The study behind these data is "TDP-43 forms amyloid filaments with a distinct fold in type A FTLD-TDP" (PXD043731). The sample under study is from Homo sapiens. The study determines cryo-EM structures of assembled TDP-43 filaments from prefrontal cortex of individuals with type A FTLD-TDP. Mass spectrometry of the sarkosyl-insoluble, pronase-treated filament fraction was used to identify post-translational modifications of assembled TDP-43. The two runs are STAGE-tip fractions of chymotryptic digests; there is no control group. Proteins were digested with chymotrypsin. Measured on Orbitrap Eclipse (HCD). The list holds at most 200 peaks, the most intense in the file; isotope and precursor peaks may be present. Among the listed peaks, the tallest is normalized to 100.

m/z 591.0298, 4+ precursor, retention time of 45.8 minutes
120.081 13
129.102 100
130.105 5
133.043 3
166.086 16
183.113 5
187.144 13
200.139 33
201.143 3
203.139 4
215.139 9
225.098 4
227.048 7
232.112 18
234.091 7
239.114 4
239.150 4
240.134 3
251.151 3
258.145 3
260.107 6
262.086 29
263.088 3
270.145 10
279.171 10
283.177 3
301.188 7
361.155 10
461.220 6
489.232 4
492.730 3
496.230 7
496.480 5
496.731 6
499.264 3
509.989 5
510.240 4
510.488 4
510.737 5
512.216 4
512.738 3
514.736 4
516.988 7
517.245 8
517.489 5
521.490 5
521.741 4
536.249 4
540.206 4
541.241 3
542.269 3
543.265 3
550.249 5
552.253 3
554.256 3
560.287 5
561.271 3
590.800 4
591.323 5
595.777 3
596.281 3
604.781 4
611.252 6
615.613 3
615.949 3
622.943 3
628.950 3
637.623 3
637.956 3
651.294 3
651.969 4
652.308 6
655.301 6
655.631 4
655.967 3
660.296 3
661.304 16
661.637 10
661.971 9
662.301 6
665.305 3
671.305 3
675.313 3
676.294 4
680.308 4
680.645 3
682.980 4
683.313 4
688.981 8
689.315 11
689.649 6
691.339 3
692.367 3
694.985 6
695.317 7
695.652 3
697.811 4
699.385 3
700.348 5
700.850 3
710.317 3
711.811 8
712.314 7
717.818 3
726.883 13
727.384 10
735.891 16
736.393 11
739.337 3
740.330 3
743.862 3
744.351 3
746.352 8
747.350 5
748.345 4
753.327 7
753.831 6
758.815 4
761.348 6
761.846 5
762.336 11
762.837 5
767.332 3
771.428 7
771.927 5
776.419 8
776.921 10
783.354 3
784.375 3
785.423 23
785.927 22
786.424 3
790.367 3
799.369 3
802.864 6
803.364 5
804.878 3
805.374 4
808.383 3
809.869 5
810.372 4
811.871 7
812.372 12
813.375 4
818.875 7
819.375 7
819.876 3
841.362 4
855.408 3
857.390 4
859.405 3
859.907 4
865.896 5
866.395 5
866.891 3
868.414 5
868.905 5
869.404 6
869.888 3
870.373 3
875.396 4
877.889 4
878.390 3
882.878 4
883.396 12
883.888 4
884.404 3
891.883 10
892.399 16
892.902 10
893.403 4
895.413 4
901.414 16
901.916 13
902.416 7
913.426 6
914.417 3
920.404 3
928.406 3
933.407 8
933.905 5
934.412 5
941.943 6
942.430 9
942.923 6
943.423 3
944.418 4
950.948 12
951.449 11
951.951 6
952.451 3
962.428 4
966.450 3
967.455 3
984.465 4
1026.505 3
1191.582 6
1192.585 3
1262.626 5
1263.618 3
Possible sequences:
* AKTC[+57.0215]VADESHAGC[+57.0215]EKSLHTLF (confidence 0.99)
Formula: C99H157N29O34S2 | Calculated monoisotopic mass: 2360.0889 Da | Error: +0.5 ppm | Explained intensity: 29% | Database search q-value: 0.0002 | Protein: Albumin (ALB, P02769) | Location: 74-94 | Organism: Bos taurus | Measured neutral mass: 2360.090 Da | Residues whose order the peaks leave open: A1-K2, G12-E14, K15-L17
Peak assignments: 120.081 is immonium F | 133.043 is immonium C(cam) | 166.086 is y1 | 183.113 is b2-17 | 200.139 is b2 | 201.143 is b2 13C | 279.171 is y2 | 283.177 is b3-18 | 301.188 is b3 | 361.155 is internal-TC[+57.0215]V | 461.220 is b4 | 499.264 is y4-18 | 541.241 is b10-18^2+ | 543.265 is b5-17 | 550.249 is b10^2+ | 560.287 is b5 | 615.613 is b17^3+ | 615.949 is b17^3+ 13C | 661.304 is b18^3+ | 661.637 is b18^3+ 13C | 661.971 is b18^3+ 13C2 | 662.301 is b18^3+ 13C3 | 691.339 is y12-18^2+ | 694.985 is b19^3+ | 695.317 is b19^3+ 13C | 695.652 is b19^3+ 13C2 | 699.385 is y6-18 | 700.348 is y12^2+ | 700.850 is y12^2+ 13C | 743.862 is y13^2+ | 746.352 is b7 | 747.350 is b7 13C | 758.815 is b14^2+ | 799.369 is y14-18^2+ | 808.383 is y14^2+ | 857.390 is b8-18 | 865.896 is y15^2+ | 866.395 is y15^2+ 13C | 866.891 is y15^2+ 13C2 | 875.396 is b8 | 901.414 is y16^2+ | 901.916 is y16^2+ 13C | 902.416 is y16^2+ 13C2 | 941.943 is y17-18^2+ | 942.430 is y17-17^2+ | 942.923 is y17-17^2+ 13C | 943.423 is y17-17^2+ 13C2 | 944.418 is b9-18 | 950.948 is y17^2+ | 951.449 is y17^2+ 13C | 951.951 is y17^2+ 13C2 | 952.451 is y17^2+ 13C3 | 962.428 is b9 | 1191.582 is y10 | 1192.585 is y10 13C | 1262.626 is y11